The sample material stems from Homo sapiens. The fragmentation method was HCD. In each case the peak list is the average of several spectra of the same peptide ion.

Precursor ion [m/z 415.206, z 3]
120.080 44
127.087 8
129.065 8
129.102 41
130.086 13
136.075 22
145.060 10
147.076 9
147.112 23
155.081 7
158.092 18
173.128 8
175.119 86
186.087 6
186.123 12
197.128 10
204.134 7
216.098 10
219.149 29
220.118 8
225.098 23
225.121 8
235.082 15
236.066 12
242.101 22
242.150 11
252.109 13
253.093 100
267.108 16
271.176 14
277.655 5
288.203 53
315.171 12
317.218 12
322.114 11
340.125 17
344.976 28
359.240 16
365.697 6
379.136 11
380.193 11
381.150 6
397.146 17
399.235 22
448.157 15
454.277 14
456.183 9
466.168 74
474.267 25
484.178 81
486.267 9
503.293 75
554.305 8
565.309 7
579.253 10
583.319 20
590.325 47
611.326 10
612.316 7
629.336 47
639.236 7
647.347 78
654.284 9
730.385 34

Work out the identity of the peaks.
145.060  int(SG)
158.092  y1-NH3
175.119  y1
216.098  int(SQ)
225.098  a2
235.082  b2-H2O
242.150  int(QL)
253.093  b2
271.176  y2-NH3
288.203  y2
315.171  y6-H2O++
322.114  b3-H2O
340.125  b3
379.136  b4-H2O
397.146  b4
399.235  y3-NH3
456.183  a5
466.168  b5-H2O
484.178  b5
486.267  y4-NH3
503.293  y4
579.253  b6-H2O
590.325  y5
629.336  y6-H2O
647.347  y6
654.284  b7

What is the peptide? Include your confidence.
DHSGSLGSSQLR, 99%

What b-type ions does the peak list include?
b2, b3, b4, b5 and b7.

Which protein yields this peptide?
Calpain small subunit 2 (CAPNS2, Q96L46), residues 164 to 175.